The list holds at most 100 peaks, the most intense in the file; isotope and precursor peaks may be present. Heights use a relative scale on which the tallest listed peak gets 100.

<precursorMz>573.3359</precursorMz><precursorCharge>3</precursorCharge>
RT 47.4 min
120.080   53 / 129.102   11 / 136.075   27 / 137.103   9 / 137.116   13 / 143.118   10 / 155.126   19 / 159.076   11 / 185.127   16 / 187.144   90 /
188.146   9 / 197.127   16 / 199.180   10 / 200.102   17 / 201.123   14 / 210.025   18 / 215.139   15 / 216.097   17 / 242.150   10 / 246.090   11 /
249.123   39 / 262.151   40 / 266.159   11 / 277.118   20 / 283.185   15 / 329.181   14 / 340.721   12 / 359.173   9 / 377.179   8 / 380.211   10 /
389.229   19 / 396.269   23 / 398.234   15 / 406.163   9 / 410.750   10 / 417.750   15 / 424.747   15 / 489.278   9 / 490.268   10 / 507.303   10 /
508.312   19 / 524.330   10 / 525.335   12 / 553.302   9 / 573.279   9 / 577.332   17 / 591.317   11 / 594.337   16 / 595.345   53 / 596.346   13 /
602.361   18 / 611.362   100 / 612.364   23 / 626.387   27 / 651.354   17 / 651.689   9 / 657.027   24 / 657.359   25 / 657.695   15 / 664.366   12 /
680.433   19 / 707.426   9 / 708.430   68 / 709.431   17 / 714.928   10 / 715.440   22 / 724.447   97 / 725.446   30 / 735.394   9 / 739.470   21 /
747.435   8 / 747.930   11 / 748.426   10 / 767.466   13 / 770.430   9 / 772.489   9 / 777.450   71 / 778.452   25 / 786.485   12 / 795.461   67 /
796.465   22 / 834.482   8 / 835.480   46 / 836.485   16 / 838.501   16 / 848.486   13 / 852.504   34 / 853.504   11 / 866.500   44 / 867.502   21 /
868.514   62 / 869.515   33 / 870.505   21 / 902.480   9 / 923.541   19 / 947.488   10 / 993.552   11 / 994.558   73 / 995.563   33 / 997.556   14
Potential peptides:
* IR[Label:13C(6)15N(4)]IDSLSAQLSQLQK[Label:13C(6)15N(2)] - 99%
Modifications: a heavy SILAC label on R2 and a heavy SILAC label on K15; Chemical formula: C61[13C]12H130N16[15N]6O24; Monoisotopic mass: 1716.9853 Da; Error: +0.3 ppm
Annotated peaks: {"155.126": "y1", "283.185": "y2", "396.269": "y3", "524.330": "y4", "611.362": "y5", "724.447": "y6", "852.504": "y7", "923.541": "y8", "508.312": "b4", "595.345": "b5", "708.430": "b6", "795.461": "b7", "398.234": "b7(2+)", "866.500": "b8", "994.558": "b9", "137.116": "y1-H2O", "266.159": "y2-NH3", "507.303": "y4-NH3", "594.337": "y5-NH3", "707.426": "y6-NH3", "835.480": "y7-NH3", "417.750": "y7-H2O(2+)", "993.552": "y9-NH3", "577.332": "b5-H2O", "777.450": "b7-H2O", "389.229": "b7-H2O(2+)", "848.486": "b8-H2O", "424.747": "b8-H2O(2+)", "680.433": "a6", "767.466": "a7", "838.501": "a8", "159.076": "internal SA", "200.102": "internal AQ", "201.123": "internal SL", "216.097": "internal SQ", "242.150": "internal QL", "329.181": "internal QLS", "596.346": "b5 M+1", "612.364": "y5 M+1", "709.431": "b6 M+1", "725.446": "y6 M+1", "778.452": "b7-H2O M+1", "796.465": "b7 M+1", "836.485": "y7-NH3 M+1", "853.504": "y7 M+1", "867.502": "b8 M+1", "995.563": "b9 M+1"}

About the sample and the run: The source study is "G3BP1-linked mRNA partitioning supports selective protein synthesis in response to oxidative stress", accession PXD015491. Species: Homo sapiens. Recorded for this sample: strain: PC-3; material: cells; extract: streptavidin pull-down of APEX-biotinylated proteins; silac mix: light empty-vector APEX control and heavy APEX-G3BP1. enzyme=trypsin. Recorded with HCD fragmentation (instrument: Orbitrap Fusion Lumos).